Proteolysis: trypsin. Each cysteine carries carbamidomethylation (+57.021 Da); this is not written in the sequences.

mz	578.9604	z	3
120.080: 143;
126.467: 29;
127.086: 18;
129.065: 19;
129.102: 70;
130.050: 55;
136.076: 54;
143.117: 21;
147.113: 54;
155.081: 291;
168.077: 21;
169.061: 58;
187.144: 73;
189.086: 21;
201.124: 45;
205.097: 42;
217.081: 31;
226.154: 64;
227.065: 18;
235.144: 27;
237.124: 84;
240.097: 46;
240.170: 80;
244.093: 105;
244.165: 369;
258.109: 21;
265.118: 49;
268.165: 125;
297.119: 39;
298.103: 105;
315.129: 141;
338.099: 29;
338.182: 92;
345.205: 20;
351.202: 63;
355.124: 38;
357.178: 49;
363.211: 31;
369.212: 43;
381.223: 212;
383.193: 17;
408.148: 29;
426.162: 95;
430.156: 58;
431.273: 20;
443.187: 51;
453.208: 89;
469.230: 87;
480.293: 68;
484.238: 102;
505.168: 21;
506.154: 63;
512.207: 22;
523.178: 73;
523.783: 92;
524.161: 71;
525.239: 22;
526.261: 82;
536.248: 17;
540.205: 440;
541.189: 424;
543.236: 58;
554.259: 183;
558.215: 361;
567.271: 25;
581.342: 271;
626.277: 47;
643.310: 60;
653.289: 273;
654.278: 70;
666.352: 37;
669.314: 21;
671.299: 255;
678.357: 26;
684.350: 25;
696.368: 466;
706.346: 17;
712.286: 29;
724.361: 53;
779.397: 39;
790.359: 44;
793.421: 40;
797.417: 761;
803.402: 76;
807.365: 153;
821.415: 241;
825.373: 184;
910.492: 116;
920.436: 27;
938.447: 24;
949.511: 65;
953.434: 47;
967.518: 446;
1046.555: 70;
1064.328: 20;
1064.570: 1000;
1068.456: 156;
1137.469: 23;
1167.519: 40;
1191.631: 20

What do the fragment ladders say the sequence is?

From precursor m/z 578.9604 and charge 3+, the neutral mass comes to 1733.859 Da.

y series, C-terminal residue first, counted from water plus a proton (19.018):
y1 147.113: +128.095 = K
y2 244.165: +97.052 = P
y3 381.223: +137.058 = H
y4 480.293: +99.070 = V
y5 581.342: +101.049 = T
y6 696.368: +115.026 = D
y7 797.417: +101.049 = T
y8 910.492: +113.075 = L/I
y9 967.518: +57.026 = G
y10 1064.570: +97.052 = P
How far from the last y ion to MH+? 670.30 = residues left unassigned

b ions: N-terminus first, starting mass one proton (1.007):
b? 315.129: +314.122 = a gap that fits Q + W (order open)
b? 443.187: +128.058 = Q
b? 558.215: +115.028 = D
b? 671.299: +113.084 = L/I
b? 825.373: +154.074 = a gap that fits G + P (order open)
b? 938.447: +113.074 = L/I

Partial sequence: [314.122 Da]QDLPGLTDTVHPK. L = Leu or Ile.

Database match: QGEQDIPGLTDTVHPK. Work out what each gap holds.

QGE weighs 314.123, for the gap of 314.122.
Total: 1733.858 Da calculated, 1733.859 Da from the precursor.

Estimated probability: 0.99
Fragment annotation: 127.086 -> int PG-CO, 129.102 -> y1-H2O, 147.113 -> y1, 155.081 -> int PG, 168.077 -> b2-H2O, 169.061 -> b2-NH3, 189.086 -> int TD-CO, 201.124 -> int TV, 217.081 -> int TD, 226.154 -> y2-H2O, 240.097 -> int EQ-H2O, 244.093 -> int QD, 244.165 -> y2, 258.109 -> int EQ, 268.165 -> int IPG, 297.119 -> b3-H2O, 298.103 -> b3-NH3, 315.129 -> b3, 338.182 -> int TVH, 357.178 -> int QDI, 363.211 -> y3-H2O, 369.212 -> int PGLT, 381.223 -> y3, 383.193 -> int DIPG, 426.162 -> b4-NH3, 430.156 -> int GEQD, 443.187 -> b4, 453.208 -> int DTVH, 480.293 -> y4, 484.238 -> int PGLTD, 523.783 -> y10-H2O^2, 540.205 -> b5-H2O, 541.189 -> b5-NH3, 558.215 -> b5, 581.342 -> y5, 653.289 -> b6-H2O, 654.278 -> b6-NH3, 671.299 -> b6, 678.357 -> y6-H2O, 696.368 -> y6, 779.397 -> y7-H2O, 797.417 -> y7, 807.365 -> b8-H2O, 825.373 -> b8, 910.492 -> y8, 938.447 -> b9, 949.511 -> y9-H2O, 967.518 -> y9, 1046.555 -> y10-H2O, 1064.570 -> y10